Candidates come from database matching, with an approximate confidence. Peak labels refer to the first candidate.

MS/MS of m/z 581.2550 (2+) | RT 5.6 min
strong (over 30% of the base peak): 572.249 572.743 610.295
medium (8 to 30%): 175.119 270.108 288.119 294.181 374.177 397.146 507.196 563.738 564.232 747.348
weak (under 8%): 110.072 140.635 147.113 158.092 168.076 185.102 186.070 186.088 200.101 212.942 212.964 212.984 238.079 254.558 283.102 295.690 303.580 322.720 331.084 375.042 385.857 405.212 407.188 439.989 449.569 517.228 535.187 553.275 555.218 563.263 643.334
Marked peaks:
175.12 y1 +R
553.28 y4 +SQY
610.30 y5 +G
747.35 y6 +H
374.18 y6(2+)
517.23 y9(2+) +GND
186.09 b2 +QG
168.08 b2-18
283.10 b3-17
397.15 b4-18
535.19 b5-17
158.09 a2
572.25 prec-18(2+)
572.74 prec-17(2+)
110.07 Imm-H
Potential peptides: {"QGNDHGSQYR": 0.99}
Modifications: none | Molecular formula: C46H68N18O18 | Matched intensity: 57% | Protein's organism: Bos taurus | Measured neutral mass: 1160.495 Da | Order not fixed by the main ion series: N3-D4, S7-Y9

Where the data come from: In terms of species, the sample is from Bos taurus. Proteins were cut into peptides with trypsin. Spectra were acquired on Q Exactive HF.